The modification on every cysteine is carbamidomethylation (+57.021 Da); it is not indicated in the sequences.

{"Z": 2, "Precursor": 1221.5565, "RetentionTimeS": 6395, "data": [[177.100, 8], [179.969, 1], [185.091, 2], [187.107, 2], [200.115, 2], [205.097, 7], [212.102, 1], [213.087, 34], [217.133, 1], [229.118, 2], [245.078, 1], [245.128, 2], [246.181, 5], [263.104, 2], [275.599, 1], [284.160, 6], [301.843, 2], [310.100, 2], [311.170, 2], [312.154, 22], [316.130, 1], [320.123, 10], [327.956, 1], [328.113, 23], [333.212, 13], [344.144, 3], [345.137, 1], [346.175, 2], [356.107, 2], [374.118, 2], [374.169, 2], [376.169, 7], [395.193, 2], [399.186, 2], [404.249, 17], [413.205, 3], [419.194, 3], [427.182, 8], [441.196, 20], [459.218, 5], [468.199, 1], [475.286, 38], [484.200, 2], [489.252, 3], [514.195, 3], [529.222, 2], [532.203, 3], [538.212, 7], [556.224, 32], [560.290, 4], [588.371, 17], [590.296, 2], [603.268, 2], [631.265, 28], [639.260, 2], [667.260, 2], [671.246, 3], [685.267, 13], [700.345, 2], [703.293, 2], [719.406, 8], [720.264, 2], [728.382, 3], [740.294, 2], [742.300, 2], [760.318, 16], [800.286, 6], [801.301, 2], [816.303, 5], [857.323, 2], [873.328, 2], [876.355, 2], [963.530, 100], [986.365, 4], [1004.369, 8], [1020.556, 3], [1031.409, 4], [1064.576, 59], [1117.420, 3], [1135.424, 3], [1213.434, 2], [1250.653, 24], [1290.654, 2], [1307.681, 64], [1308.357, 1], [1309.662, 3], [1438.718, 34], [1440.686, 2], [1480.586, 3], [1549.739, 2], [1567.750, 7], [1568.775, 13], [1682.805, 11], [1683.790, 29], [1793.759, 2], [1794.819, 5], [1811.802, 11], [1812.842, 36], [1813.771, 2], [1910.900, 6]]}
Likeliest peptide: GFDPDVEDEMGWTPFMIAASVK (0.99)
Modified residues: none; Formula: C110H160N24O35S2; Precursor error: +2.7 ppm; Bond coverage: 17 of 21; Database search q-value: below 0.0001; Source protein: Uncharacterized protein (SMACR_00483, A0A8S8ZWY2); Observed mass: 2441.098 Da; Residues the ladder does not order: G1-F2, P4-D5, P14-F15, V21-K22
Assigned peaks: y9 = 963.53; y12 = 1307.68; y10 = 1064.58; y5 = 475.29; int DP = 213.09; y13 = 1438.72; int PDVED = 556.22; b6 = 631.27; y11 = 1250.65; int DPD = 328.11; int PDV = 312.15; int PDVE = 441.20; y6 = 588.37; y4 = 404.25; b7 = 760.32; y3 = 333.21; int PDVEDE = 685.27; y15 = 1682.81; b3 = 320.12; b9 = 1004.37; y7 = 719.41; int DPDV = 427.18; a2 = 177.10; b2 = 205.10; int PFM = 376.17; y14 = 1567.75; y17 = 1910.90; y2 = 246.18; y16-17 = 1794.82; b9-18 = 986.37; int PFMIA = 560.29; int PFMI = 489.25; b5-18 = 514.20; b5 = 532.20; int DVE = 344.14; b10-18 = 1117.42; b10 = 1135.42; int PF = 245.13; b7-18 = 742.30; y14-18 = 1549.74; y12-17 = 1290.65; int SV = 187.11; int EDE = 374.12; int DP-28 = 185.09; int VE = 229.12; int EDE-18 = 356.11; b8-18 = 857.32; int TPF = 346.18; int ED = 245.08; int PF-28 = 217.13

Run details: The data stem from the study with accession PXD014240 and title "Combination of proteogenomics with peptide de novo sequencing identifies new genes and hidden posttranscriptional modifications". The origin of the sample is Sordaria macrospora. Experimental condition: strain: R19027 (wild type); genotype: wild type; genome: PRJNA391581; material: mycelium; time: 7 days; medium: BMM liquid medium; method: trypsin digestion, pH 8. Proteins were subjected to digestion with trypsin.